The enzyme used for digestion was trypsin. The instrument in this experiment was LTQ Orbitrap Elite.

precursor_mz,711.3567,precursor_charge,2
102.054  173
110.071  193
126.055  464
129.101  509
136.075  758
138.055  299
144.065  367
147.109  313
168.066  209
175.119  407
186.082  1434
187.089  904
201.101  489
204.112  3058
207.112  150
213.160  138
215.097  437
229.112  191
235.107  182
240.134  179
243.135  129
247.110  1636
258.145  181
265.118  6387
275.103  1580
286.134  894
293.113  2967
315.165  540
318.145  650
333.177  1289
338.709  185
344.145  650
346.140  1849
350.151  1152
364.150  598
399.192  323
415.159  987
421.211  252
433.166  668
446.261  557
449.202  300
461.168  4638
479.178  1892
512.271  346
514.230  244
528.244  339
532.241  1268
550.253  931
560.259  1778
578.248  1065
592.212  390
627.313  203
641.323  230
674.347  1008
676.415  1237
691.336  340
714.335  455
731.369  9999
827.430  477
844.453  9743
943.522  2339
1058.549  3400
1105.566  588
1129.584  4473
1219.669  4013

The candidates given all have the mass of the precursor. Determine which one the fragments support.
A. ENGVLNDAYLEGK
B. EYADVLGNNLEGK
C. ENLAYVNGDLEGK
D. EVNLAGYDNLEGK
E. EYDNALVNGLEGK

Candidate B, EYADVLGNNLEGK. Counting the matched b and y ions gives 3 for A, 13 for B, 2 for C, 2 for D and 4 for E.

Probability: 90%
Interpreted peaks: 102.054: a1+, 129.101: y1-H2O+, 136.075: Y immonium, 207.112: int(YA-CO), 213.160: int(VL), 235.107: int(YA), 243.135: int(LE), 265.118: a2+, 275.103: b2-H2O+, 293.113: b2+, 315.165: y3-H2O+, 333.177: y3+, 346.140: b3-H2O+, 364.150: b3+, 446.261: y4+, 449.202: int(YADV), 461.168: b4-H2O+, 479.178: b4+, 550.253: a5+, 578.248: b5+, 674.347: y6+, 691.336: b6+, 731.369: y7+, 827.430: y8-NH3+, 844.453: y8+, 943.522: y9+, 1058.549: y10+, 1129.584: y11+